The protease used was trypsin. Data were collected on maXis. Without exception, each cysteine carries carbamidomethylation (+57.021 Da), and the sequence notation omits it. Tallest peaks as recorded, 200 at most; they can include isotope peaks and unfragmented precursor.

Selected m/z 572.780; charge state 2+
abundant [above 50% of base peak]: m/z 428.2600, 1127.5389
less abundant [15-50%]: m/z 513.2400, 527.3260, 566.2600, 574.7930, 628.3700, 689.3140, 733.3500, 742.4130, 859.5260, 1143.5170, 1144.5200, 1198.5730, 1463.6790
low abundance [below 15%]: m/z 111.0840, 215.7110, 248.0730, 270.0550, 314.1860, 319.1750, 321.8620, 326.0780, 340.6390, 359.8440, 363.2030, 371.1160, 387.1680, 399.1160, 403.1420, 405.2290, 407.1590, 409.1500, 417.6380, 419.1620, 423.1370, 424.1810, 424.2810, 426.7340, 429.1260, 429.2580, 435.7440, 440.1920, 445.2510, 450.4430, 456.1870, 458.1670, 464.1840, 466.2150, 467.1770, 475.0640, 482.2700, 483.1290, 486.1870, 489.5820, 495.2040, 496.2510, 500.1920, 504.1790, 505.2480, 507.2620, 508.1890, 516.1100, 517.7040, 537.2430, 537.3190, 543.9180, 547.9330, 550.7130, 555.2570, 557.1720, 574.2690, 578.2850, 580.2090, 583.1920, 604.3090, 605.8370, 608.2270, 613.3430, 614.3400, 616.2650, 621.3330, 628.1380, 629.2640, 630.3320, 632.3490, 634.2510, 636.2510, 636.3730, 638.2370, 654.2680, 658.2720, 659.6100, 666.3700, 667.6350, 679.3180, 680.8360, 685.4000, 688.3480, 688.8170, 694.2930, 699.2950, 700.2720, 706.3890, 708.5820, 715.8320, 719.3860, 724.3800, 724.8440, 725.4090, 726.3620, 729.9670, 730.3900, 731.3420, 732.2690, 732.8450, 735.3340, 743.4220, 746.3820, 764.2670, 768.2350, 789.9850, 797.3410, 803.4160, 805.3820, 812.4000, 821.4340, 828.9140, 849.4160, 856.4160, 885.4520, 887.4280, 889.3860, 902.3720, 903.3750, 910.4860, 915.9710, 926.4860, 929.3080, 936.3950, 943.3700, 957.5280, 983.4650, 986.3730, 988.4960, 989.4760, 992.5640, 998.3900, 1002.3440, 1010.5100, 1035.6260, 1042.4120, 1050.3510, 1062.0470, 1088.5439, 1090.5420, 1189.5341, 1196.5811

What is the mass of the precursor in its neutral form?
M = (m/z − 1.00728) × 2 = 1143.545 Da.

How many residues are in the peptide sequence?
Length: 11 residues.

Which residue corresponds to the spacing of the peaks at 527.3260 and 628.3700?
The gap amounts to 101.0440; the matching residue is threonine (T) at residue mass 101.0477.

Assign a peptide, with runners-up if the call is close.
1) CGGQNTVPGVR [0.99]

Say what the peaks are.
- y(4), 428.2600
- y(5), 527.3260
- y(6), 628.3700
- y(7), 742.4130
- y(8)^2, 435.7440
- b(4), 403.1420
- y(3)-NH3, 314.1860
- y(7)-NH3^2, 363.2030
- y(8)-H2O^2, 426.7340
- y(9)-NH3, 910.4860
- b(7)-H2O, 699.2950
- b(7)-NH3, 700.2720
- y(7) M+1, 743.4220